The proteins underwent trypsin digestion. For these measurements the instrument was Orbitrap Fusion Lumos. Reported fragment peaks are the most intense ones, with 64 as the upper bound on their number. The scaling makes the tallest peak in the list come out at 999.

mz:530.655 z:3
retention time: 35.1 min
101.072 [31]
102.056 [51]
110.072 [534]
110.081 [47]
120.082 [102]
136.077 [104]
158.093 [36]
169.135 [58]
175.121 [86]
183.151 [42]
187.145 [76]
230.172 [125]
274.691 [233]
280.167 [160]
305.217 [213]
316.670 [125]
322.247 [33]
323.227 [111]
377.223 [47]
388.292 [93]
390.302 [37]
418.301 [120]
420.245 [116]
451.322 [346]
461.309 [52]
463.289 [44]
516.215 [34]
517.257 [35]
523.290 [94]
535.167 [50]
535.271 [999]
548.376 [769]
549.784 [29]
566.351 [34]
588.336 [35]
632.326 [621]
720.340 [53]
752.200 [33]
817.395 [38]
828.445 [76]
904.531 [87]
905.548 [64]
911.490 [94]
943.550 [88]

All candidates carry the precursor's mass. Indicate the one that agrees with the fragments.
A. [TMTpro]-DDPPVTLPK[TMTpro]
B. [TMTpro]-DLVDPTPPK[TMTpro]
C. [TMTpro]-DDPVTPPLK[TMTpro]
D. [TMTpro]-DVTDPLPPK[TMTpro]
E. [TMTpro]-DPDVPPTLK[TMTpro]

Answer: A
Ion types: b and y; matched: 7 for A, 4 for B, 4 for C, 4 for D and 4 for E.

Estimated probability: 99%
What each peak is:
274.691: y2^2
305.217: intact tag
420.245: b1
451.322: y1
517.257: b2-18
535.271: b2
548.376: y2
632.326: b3
828.445: b5
911.490: b6-18